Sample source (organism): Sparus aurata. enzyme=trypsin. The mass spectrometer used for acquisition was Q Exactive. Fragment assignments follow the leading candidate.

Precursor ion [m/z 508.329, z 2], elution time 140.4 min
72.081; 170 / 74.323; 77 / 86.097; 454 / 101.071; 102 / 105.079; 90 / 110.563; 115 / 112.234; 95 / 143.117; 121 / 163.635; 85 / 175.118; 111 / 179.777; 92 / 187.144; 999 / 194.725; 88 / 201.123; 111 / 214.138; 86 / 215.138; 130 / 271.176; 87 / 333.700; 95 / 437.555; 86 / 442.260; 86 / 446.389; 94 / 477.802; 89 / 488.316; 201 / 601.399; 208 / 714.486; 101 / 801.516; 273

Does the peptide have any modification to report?
No reportable modification.

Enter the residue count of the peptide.
It has 9 residues.

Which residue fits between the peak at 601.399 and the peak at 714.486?
Taking the difference yields 113.087, in agreement with leucine or isoleucine (L/I), residue mass 113.084.

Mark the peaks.
175.118 y1 +R
488.316 y4 +SLL
601.399 y5 +L
714.486 y6 +L
801.516 y7 +S
215.138 b2 +TL
271.176 y2-NH3
187.144 a2
201.123 LS internal
86.097 immonium L/I

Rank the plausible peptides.
TLSLLSLLR
Reliability: secure, 99%